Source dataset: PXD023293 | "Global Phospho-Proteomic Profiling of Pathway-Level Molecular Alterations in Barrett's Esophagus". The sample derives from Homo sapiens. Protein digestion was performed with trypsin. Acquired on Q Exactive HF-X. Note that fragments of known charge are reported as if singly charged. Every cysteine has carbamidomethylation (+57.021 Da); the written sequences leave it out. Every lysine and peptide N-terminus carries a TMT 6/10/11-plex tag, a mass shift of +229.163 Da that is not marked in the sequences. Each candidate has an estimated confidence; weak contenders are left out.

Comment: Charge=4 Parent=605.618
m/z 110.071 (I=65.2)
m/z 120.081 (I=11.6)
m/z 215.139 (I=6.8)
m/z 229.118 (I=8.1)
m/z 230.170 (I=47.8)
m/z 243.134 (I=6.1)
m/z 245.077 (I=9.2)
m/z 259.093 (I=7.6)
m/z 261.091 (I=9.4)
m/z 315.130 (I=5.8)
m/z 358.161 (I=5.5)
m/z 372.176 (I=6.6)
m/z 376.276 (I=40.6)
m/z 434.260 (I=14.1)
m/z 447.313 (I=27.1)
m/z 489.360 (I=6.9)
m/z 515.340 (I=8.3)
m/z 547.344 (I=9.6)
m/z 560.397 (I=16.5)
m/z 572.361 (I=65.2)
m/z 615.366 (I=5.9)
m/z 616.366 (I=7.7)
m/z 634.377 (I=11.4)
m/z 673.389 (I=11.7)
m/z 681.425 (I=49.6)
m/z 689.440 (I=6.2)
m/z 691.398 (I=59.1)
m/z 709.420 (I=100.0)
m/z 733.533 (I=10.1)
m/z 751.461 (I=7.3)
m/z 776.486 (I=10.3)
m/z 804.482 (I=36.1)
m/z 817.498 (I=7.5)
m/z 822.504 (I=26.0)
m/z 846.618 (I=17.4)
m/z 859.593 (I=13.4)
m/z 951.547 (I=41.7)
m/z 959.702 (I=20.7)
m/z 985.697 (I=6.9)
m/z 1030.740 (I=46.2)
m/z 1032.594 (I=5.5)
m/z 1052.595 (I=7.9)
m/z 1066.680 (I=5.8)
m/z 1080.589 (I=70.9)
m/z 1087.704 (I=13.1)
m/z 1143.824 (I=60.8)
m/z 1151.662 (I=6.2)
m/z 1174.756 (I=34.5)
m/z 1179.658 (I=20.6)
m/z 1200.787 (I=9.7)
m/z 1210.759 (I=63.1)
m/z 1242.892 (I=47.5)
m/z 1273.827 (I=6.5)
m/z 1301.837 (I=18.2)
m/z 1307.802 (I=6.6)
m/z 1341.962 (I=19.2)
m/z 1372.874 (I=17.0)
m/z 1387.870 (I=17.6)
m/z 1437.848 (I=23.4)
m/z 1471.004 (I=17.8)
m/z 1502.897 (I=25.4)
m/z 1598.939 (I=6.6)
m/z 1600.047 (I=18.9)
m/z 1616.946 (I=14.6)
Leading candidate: GFLSGLLDNVKQELAK
Chance of being right: 99%
Could also be: none
Molecular formula: C102[13C]12H190N23[15N]3O30
Calculated monoisotopic mass: 2418.4455 Da
Cleavages seen: 14 of 15
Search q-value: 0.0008
Matched peaks:
120.081 → imm F
230.170 → whole tag
376.276 → y1
434.260 → b2
447.313 → y2
547.344 → b3
560.397 → y3
615.366 → internal-KQE
616.366 → b4-H2O
634.377 → b4
673.389 → b5-H2O
689.440 → y4
691.398 → b5
776.486 → a6
804.482 → b6
817.498 → y5
1032.594 → b8
1174.756 → y6
1273.827 → y7
1387.870 → y8
1502.897 → y9
1598.939 → y10-NH3